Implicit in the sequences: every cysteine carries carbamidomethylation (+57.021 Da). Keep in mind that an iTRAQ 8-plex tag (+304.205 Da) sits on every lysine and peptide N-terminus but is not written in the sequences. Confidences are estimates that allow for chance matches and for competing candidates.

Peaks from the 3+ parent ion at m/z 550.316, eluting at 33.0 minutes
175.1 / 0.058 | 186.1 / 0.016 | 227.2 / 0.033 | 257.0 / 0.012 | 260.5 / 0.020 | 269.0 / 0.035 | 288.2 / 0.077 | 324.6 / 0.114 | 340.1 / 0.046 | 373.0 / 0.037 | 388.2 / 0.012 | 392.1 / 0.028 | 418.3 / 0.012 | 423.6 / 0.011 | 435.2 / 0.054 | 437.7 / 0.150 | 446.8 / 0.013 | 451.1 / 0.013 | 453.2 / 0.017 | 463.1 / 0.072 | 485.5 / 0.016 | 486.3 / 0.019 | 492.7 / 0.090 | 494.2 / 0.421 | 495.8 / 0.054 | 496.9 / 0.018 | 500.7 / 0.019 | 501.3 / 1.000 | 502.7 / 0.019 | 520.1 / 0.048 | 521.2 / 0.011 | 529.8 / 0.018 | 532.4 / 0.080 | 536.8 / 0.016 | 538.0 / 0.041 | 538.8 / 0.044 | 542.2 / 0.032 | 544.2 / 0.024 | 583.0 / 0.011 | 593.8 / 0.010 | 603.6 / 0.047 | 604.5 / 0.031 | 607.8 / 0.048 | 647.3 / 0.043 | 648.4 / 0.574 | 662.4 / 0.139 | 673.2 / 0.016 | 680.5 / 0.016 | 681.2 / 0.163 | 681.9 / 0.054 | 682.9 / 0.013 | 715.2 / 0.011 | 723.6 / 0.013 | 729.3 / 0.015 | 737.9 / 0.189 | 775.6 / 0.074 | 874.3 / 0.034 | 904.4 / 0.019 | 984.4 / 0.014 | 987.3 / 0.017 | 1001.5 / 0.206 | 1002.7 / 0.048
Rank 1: SAGQPELLNFIR
P(correct): 99%
Elemental formula: C67[13C]7H121N20[15N]O21 | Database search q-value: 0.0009 | Precursor neutral mass: 1647.926 Da | Cleavage: one end was not made by the enzyme | Order taken from the database: P5-E6, L8-N9
Peak annotations:
m/z 175.1: y(1)+
m/z 288.2: y(2)+
m/z 324.6: b(4)++
m/z 392.1: b(1)+
m/z 437.7: b(6)++
m/z 463.1: b(2)+
m/z 492.7: y(8)-NH3++ or y(8)-H2O++
m/z 494.2: b(7)++
m/z 501.3: y(8)++
m/z 520.1: b(3)+
m/z 521.2: b(3)+ iso1
m/z 532.4: y(4)-NH3+
m/z 607.8: b(9)++
m/z 648.4: b(4)+
m/z 662.4: y(5)+
m/z 681.2: b(10)++
m/z 737.9: b(11)++
m/z 775.6: y(6)+
m/z 874.3: b(6)+
m/z 1001.5: y(8)+
m/z 1002.7: y(8)+ iso1

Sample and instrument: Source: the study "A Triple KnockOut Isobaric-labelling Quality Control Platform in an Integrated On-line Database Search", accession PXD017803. The sample was prepared from Saccharomyces cerevisiae. Proteins were proteolysed with trypsin. Fragmentation method: CID. Fragment m/z values are accurate only to about 0.5.